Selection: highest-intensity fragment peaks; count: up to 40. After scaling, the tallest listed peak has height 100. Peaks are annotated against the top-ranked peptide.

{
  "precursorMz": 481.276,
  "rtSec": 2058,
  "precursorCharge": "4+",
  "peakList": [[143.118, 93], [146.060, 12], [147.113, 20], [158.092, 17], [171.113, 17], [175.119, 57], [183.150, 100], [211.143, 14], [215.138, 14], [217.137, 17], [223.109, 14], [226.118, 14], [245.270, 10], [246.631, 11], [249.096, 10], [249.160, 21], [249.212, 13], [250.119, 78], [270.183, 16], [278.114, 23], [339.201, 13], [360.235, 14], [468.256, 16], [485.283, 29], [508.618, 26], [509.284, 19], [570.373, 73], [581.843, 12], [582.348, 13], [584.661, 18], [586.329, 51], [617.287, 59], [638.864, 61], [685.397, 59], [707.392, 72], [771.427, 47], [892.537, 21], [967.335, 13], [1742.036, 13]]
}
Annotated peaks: y1 +R at 175.119, y3 +KG at 360.235, y5 +PL at 570.373, y8 +PPQ at 892.537, y10^2+ +NR at 581.843, y11^2+ +N at 638.864, y12^2+ +H at 707.392, y13^2+ +Q at 771.427, y15^3+ +PI at 584.661, b2 +AV at 171.113, y1-NH3 at 158.092, a2 at 143.118, int. PI-CO at 183.150, int. PI at 211.143, int. PQ at 226.118, int. PIQ at 339.201, y10^2+ isotope at 582.348
Best match: AVPIQHNNRPPQPLKGR 0.99
Modified residues: none | Bonds covered: 9 of 16 | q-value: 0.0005 | Neutral mass: 1921.075 Da

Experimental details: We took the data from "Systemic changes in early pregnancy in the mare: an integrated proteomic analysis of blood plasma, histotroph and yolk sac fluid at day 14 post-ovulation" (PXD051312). The sample was sourced from Equus caballus. Proteins were subjected to digestion with trypsin. Fragmentation = HCD.